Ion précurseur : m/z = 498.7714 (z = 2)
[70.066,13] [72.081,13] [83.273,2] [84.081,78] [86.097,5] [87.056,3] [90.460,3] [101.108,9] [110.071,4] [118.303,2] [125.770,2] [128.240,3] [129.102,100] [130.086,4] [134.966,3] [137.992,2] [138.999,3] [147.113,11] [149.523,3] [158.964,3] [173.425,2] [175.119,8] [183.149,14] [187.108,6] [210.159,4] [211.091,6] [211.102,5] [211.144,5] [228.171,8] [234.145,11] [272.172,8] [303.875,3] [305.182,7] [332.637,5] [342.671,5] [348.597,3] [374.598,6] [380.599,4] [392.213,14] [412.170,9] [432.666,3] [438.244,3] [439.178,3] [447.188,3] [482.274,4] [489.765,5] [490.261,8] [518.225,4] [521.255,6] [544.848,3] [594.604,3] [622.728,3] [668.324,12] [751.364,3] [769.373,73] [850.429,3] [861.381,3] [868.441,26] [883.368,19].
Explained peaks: {"72.081": "Imm-V", "84.081": "Imm-K-NH3", "101.108": "a1", "129.102": "y1-H2O", "130.086": "y1-NH3", "147.113": "y1", "210.159": "b2-H2O", "211.144": "b2-NH3", "228.171": "b2", "234.145": "y2", "305.182": "y3", "392.213": "y4", "489.765": "p-H2O++", "490.261": "p-NH3++", "521.255": "y5", "668.324": "y6", "751.364": "y7-H2O", "769.373": "y7", "850.429": "b8", "868.441": "y8"}
Peptide candidates:
- KVTFESASK	high, 99%
Molecular formula: C44H73N11O15
Calculated monoisotopic mass: 995.5288 Da
Intensity explained: 68%
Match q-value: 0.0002
Neutral mass: 995.528 Da
Residues the ladder does not order: none

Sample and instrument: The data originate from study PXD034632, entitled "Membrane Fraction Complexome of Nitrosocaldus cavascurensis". The sample was sourced from Candidatus Nitrosocaldus cavascurensis. The sample: material: cell membrane fraction; medium: freshwater medium with 1 mM ammonium chloride and 1 mM pyruvate; setting: bioreactor batch culture at 68 °C, pH 7.0; extract: n-dodecyl-beta-D-maltoside solubilized membrane proteins, blue-native PAGE gel bands. Protease: trypsin. Note that the instrument was Q Exactive HF. Fragment peaks have been charge-reduced to 1+ wherever their charge could be determined.